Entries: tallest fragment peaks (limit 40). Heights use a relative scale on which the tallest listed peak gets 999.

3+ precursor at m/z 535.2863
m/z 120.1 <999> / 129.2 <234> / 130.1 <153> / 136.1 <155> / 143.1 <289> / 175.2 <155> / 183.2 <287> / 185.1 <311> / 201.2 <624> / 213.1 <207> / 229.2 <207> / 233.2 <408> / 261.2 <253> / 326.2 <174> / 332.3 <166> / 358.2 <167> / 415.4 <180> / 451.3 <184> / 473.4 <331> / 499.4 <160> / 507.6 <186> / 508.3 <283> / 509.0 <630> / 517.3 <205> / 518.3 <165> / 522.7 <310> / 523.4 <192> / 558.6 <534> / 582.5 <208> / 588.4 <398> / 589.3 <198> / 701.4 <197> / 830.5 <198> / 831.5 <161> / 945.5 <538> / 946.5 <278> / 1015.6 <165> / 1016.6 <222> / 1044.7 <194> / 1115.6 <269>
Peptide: EVFLAVDEIHIYR (very high, 99%)
PTMs: none
Elemental formula: C75H114N18O21
Calculated monoisotopic mass: 1602.8406 Da
Intensity explained: 61%
Taxon: Exaiptasia diaphana
Ion assignments:
m/z 120.1 <999> <immonium F> / 129.2 <234> <?> / 130.1 <153> <?> / 136.1 <155> <immonium Y> / 143.1 <289> <?> / 175.2 <155> <y1> / 183.2 <287> <?> / 185.1 <311> <?> / 201.2 <624> <a2> / 213.1 <207> <?> / 229.2 <207> <b2> / 233.2 <408> <?> / 261.2 <253> <?> / 326.2 <174> <?> / 332.3 <166> <?> / 358.2 <167> <b3-18> / 415.4 <180> <?> / 451.3 <184> <y3> / 473.4 <331> <y7^2> / 499.4 <160> <?> / 507.6 <186> <?> / 508.3 <283> <?> / 509.0 <630> <b9^2> / 517.3 <205> <?> / 518.3 <165> <?> / 522.7 <310> <y8^2> / 523.4 <192> <?> / 558.6 <534> <y9^2> / 582.5 <208> <?> / 588.4 <398> <y4> / 589.3 <198> <y4+i> / 701.4 <197> <y5> / 830.5 <198> <y6> / 831.5 <161> <?> / 945.5 <538> <y7> / 946.5 <278> <y7+i> / 1015.6 <165> <?> / 1016.6 <222> <b9> / 1044.7 <194> <y8> / 1115.6 <269> <y9>

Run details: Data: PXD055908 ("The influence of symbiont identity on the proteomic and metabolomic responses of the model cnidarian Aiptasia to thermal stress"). The material is from Exaiptasia diaphana. Conditions of this sample: material: host tissue fraction (symbionts removed). Proteins were proteolysed with trypsin. Spectra were recorded on Orbitrap Fusion Lumos using HCD fragmentation. Expect fragment mass errors of up to 0.5 m/z.